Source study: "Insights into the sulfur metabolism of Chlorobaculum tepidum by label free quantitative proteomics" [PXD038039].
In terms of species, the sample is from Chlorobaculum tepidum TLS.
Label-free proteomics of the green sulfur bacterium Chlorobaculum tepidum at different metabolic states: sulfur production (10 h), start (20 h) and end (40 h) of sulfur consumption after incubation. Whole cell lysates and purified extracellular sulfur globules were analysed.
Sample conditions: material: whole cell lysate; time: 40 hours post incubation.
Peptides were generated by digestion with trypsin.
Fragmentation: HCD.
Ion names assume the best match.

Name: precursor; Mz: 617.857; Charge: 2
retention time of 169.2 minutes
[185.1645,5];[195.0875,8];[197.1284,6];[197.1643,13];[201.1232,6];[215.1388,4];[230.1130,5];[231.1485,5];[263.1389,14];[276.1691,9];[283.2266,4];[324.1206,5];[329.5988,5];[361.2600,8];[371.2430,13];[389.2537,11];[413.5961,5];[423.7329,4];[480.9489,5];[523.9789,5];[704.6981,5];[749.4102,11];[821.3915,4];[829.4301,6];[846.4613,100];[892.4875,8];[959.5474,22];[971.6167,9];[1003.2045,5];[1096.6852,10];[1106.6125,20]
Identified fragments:
749.4102: y5
846.4613: y6
423.7329: y6++
959.5474: y7
1106.6125: y8
276.1691: b2
389.2537: b3
829.4301: y6-NH3
371.2430: b3-H2O
361.2600: a3
Assignment: KFIPWQLFR (very strong, 99%)
Modifications: none
Calculated mass: 1233.7022 Da
Backbone bonds with an ion: 4 of 8
Taxon: Chlorobaculum tepidum
Observed mass: 1233.699 Da